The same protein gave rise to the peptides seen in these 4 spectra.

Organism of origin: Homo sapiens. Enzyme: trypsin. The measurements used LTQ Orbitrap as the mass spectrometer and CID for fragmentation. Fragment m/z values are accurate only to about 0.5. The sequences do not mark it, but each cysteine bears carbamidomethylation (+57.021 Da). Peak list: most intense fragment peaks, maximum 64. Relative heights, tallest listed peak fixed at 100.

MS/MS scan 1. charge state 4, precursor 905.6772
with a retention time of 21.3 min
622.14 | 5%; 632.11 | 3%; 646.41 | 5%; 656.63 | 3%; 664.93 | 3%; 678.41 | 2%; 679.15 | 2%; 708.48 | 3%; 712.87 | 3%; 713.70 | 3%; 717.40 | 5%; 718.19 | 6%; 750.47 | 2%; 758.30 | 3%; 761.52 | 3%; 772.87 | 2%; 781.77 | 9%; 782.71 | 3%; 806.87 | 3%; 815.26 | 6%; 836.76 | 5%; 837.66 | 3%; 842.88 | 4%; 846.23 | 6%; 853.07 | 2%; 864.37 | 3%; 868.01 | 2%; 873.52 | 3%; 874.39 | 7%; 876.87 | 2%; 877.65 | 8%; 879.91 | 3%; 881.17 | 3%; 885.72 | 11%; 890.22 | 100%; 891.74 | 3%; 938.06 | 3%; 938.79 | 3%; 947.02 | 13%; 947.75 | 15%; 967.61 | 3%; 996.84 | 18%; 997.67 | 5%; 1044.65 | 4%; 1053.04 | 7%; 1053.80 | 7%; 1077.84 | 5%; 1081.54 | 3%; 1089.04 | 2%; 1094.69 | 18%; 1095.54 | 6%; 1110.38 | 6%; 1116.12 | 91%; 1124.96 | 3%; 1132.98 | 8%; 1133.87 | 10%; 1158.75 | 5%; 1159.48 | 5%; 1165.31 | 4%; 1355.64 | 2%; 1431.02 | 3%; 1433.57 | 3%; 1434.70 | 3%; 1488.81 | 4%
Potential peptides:
- DVM(+15.99)QNHLLQM(+15.99)LCLVAMEKPASTNSDDVRDEK (almost certain)
Peak annotations: y(18)++ 996.84, y(17)++ 947.02, y(14)++ 781.77, y(19)++ 1053.04, y(5) 646.41, y(13) 1433.57, y(6) 761.52, b(8) 967.61, y(13) 13C 1434.70, b(11) 1355.64

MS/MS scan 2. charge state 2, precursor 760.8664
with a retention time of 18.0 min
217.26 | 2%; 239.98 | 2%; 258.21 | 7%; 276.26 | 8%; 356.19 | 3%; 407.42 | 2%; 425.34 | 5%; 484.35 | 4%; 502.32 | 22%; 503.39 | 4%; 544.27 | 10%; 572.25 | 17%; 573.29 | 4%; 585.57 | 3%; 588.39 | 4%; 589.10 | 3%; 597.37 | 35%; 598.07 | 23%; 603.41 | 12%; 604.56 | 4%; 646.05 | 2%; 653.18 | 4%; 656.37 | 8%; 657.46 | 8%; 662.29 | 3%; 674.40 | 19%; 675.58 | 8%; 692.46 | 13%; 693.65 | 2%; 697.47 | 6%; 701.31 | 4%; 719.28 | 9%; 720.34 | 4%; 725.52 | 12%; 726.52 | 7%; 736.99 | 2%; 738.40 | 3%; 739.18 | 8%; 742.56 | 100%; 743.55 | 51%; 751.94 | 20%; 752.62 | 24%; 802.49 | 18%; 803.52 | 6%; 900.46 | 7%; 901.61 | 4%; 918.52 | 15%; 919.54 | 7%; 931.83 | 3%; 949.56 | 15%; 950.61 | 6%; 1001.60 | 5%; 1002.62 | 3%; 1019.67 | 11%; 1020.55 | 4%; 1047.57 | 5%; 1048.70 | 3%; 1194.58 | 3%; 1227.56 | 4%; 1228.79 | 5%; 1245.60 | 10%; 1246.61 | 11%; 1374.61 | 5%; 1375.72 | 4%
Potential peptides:
- (-17.03)-QSEPFFKATPEEK (almost certain)
Peak annotations: y(10)++ 597.37, y(4) 502.32, p-H2O++ 751.94, y(6) 674.40, y(7) 802.49, b(5) 572.25, b(8) 918.52, y(8) 949.56, y(5) 603.41, b(9) 1019.67, a(5) 544.27, b(11) 1245.60, b(6) 719.28, y(2) 276.26, y(6) 13C 675.58, y(6)-H2O 656.37, b(8) 13C 919.54, y(2)-H2O 258.21, b(8)-H2O 900.46, y(8) 13C 950.61, y(7) 13C 803.52, b(9)-H2O 1001.60, b(12) 1374.61, b(4) 425.34, b(5) 13C 573.29, b(12) 13C 1375.72, b(9) 13C 1020.55, b(11)-H2O 1227.56, b(6)-H2O 701.31, y(5) 13C 604.56, b(6) 13C 720.34, y(4)-H2O 484.35, y(4) 13C 503.39

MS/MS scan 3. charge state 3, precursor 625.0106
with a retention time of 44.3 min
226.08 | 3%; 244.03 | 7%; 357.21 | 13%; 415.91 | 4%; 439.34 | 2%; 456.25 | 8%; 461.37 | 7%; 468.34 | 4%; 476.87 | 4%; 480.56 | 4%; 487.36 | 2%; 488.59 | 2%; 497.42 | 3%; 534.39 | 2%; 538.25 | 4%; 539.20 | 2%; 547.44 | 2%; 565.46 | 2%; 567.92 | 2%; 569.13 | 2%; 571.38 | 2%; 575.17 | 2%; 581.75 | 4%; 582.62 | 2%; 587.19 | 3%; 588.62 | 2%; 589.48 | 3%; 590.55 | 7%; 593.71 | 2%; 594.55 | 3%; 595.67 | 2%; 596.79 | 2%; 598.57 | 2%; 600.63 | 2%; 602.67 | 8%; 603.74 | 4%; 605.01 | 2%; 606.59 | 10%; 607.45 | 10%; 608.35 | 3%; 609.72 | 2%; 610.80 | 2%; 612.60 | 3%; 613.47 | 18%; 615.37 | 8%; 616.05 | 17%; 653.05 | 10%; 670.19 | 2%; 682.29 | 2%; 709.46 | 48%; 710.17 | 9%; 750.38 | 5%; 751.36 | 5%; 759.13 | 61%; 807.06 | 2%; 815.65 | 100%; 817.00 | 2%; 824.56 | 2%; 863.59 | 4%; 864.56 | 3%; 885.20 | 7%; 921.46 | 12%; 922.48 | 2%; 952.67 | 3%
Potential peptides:
- NELVIRVQPNEAVYTK (almost certain)
Peak annotations: y(14)++ 815.65, y(13)++ 759.13, y(12)++ 709.46, b(3) 357.21, y(8) 921.46, y(11)++ 653.05, b(4) 456.25, b(2) 244.03, y(8)++ 461.37, b(8)++ 476.87, b(2)-H2O 226.08, b(8) 952.67, y(8) 13C 922.48

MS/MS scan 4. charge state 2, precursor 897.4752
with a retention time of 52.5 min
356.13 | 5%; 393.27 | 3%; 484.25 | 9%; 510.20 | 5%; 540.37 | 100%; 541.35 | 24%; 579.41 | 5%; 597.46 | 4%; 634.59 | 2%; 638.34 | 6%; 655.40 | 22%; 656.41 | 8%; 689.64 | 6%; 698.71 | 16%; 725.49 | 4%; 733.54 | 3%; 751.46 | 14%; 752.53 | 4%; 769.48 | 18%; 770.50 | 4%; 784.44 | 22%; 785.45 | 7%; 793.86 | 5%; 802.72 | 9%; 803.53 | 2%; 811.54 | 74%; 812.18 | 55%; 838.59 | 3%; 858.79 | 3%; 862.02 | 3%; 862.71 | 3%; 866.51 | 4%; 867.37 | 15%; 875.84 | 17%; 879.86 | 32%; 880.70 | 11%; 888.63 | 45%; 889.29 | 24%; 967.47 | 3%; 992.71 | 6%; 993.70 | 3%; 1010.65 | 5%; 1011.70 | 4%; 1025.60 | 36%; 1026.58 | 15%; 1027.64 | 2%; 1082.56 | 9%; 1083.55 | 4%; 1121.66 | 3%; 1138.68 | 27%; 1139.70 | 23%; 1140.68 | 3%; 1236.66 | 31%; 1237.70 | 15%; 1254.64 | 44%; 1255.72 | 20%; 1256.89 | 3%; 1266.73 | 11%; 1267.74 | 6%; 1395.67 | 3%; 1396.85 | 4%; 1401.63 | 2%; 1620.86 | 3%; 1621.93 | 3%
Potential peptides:
- ATPEEKLKLEDFFAR (almost certain)
Peak annotations: y(4) 540.37, y(13)++ 811.54, p-H2O++ 888.63, b(11) 1254.64, y(8) 1025.60, b(11)-H2O 1236.66, y(9) 1138.68, y(4) 13C 541.35, p-NH3++ 889.29, b(10) 1139.70, y(5) 655.40, y(6) 784.44, b(11) 13C 1255.72, b(7) 769.48, y(11)++ 698.71, y(8) 13C 1026.58, b(7)-H2O 751.46, y(10) 1266.73, y(13)-H2O++ 802.72, b(6) 656.41, y(6) 13C 785.45, b(9)-H2O 992.71, y(10) 13C 1267.74, b(9) 1010.65, b(5)-H2O 510.20, b(7) 13C 770.50, b(9) 13C 1011.70, b(10) 13C 1140.68, y(14)++ 862.02, y(3) 393.27

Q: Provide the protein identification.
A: Glucose-6-phosphate 1-dehydrogenase (G6PD, P11413).

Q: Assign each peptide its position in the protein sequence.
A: QSEPFFKATPEEK (83-95), ATPEEKLKLEDFFAR (90-104), DVMQNHLLQMLCLVAMEKPASTNSDDVRDEK (258-288), NELVIRVQPNEAVYTK (388-403).

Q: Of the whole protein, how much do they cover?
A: The peptides cover 69 of the 515 residues, i.e. 13%.